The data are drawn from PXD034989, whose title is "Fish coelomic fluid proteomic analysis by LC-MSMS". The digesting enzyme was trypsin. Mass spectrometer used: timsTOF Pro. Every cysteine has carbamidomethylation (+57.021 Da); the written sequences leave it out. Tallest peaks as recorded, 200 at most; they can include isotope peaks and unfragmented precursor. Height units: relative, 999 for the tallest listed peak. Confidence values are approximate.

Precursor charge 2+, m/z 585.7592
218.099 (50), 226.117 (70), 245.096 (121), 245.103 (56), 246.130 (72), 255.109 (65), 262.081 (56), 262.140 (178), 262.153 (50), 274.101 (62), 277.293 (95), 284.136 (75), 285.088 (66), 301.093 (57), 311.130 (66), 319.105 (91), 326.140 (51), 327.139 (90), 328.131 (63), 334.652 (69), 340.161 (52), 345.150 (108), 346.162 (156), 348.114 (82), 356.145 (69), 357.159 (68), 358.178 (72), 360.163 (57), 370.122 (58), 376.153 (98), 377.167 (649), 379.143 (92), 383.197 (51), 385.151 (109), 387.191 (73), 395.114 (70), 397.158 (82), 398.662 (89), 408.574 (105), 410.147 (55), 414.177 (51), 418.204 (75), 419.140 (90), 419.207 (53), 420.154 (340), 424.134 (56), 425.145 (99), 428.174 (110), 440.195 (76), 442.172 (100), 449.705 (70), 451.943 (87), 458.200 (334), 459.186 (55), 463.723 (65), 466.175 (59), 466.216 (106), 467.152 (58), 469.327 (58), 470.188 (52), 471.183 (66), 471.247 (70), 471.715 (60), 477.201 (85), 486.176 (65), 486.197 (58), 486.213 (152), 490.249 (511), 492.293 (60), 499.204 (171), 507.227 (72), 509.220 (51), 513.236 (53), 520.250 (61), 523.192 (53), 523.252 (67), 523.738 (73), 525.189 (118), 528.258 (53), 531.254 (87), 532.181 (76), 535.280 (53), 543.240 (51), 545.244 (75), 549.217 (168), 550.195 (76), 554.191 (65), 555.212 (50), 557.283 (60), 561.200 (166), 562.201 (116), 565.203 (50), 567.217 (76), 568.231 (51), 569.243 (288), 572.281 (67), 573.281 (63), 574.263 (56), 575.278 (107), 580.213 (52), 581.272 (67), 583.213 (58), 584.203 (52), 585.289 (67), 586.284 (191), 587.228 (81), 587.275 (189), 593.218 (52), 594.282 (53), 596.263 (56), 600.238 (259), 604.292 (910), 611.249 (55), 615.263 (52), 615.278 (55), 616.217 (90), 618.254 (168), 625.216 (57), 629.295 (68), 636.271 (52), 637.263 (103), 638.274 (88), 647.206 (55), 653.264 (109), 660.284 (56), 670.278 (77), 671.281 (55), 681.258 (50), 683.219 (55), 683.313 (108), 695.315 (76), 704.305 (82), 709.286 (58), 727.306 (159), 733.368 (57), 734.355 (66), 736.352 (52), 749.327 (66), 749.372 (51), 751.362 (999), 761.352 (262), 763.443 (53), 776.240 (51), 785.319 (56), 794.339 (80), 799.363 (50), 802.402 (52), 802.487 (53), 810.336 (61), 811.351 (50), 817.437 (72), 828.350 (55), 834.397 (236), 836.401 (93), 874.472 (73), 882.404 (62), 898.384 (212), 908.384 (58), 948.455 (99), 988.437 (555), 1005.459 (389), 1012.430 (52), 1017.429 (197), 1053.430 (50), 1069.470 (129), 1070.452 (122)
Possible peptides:
#1 TGNM[Oxidation]FNIDDK (prob. 0.99)
Mods: oxidation on M4
Mass error: +1.3 ppm
Order taken from the database: D9-K10
Matched peaks: 262.140: y2, 377.167: y3, 490.249: y4, 604.292: y5, 751.362: y6, 898.384: y7, 449.705: y7++, 1012.430: y8, 1069.470: y9, 420.154: b4, 567.217: b5, 681.258: b6, 794.339: b7, 834.397: y7-CH4SO, 1005.459: y9-CH4SO, 255.109: b3-H2O, 549.217: b5-H2O, 550.195: b5-NH3, 319.105: int. GNM[Oxidation], 466.175: int. GNM[Oxidation]F